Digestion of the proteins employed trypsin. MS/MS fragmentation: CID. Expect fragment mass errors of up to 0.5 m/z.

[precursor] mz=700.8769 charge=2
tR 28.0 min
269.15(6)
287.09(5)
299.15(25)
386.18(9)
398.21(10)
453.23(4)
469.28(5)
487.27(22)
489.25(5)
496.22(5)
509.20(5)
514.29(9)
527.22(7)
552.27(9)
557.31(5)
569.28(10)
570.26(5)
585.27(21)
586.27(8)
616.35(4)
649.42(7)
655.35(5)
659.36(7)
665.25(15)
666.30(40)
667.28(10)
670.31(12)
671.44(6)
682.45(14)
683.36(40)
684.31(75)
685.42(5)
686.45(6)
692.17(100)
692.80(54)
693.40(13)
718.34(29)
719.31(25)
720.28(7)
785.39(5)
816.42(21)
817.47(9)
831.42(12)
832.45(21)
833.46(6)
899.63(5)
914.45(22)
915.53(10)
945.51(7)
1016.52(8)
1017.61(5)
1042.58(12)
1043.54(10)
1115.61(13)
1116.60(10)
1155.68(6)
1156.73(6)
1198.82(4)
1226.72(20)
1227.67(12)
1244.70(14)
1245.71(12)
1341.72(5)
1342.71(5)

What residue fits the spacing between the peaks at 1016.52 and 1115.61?
Observed 99.09, residue mass 99.07, matched to valine (V).

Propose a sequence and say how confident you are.
REVAELSEQLAR (near certain)

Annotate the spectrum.
269.15 -> b2-NH3; 469.28 -> y4-H2O; 487.27 -> y4; 557.31 -> a5; 585.27 -> b5; 586.27 -> b5+i; 616.35 -> y5; 686.45 -> y6-NH3; 692.17 -> precursor-H2O^2; 692.80 -> precursor-NH3^2; 785.39 -> b7; 816.42 -> y7; 817.47 -> y7+i; 914.45 -> b8; 915.53 -> b8+i; 945.51 -> y8; 1016.52 -> y9; 1017.61 -> y9+i; 1042.58 -> b9; 1043.54 -> b9+i; 1115.61 -> y10; 1116.60 -> y10+i; 1155.68 -> b10; 1226.72 -> b11; 1227.67 -> b11+i; 1244.70 -> y11; 1245.71 -> y11+i

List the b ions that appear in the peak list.
b5, b7, b8, b9, b10 and b11.

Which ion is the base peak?
The peak at m/z 692.17 is the ion precursor-H2O^2, which here means the whole peptide after loss of water.

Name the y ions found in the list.
y4, y5, y7, y8, y9, y10 and y11.